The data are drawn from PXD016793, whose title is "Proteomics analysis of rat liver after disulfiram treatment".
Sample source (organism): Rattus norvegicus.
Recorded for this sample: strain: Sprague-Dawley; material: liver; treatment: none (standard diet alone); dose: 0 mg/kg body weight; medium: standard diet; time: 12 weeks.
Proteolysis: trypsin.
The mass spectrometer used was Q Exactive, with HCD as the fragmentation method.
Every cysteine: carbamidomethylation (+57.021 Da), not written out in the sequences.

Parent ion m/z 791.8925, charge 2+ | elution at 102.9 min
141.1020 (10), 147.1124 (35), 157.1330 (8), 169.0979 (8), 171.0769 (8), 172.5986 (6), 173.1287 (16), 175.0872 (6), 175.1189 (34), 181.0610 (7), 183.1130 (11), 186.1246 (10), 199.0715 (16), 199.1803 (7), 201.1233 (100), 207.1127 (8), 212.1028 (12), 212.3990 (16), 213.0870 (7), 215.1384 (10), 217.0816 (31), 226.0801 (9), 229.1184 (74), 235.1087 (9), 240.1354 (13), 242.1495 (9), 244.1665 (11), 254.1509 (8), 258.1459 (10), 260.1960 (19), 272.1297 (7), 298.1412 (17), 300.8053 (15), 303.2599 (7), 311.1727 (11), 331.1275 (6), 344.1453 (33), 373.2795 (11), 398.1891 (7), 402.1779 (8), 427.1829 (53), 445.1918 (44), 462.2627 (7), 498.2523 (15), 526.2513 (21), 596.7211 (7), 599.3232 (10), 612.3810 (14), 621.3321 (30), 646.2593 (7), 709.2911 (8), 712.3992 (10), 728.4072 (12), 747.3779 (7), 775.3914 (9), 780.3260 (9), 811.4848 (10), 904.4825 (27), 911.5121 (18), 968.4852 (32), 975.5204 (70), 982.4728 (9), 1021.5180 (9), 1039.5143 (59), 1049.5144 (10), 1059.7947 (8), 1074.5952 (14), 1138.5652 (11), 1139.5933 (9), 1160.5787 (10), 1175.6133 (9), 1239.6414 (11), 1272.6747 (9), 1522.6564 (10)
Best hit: DLDTVASDM(+15.99)M(+15.99)VLLK, probability 99%
Elemental formula: C66H115N15O25S2
Precursor mass error: +4.7 ppm
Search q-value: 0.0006
Labelled peaks: 147.1124 y1, 199.0715 internal DT-H2O, 201.1233 a2, 217.0816 internal DT, 229.1184 b2, 240.1354 internal VAS-H2O, 258.1459 internal VAS, 260.1960 y2, 344.1453 b3, 373.2795 y3, 427.1829 b4-H2O, 445.1918 b4, 526.2513 b5-H2O, 904.4825 y8-CH4SO, 968.4852 y8, 975.5204 y9-CH4SO, 1039.5143 y9, 1239.6414 y11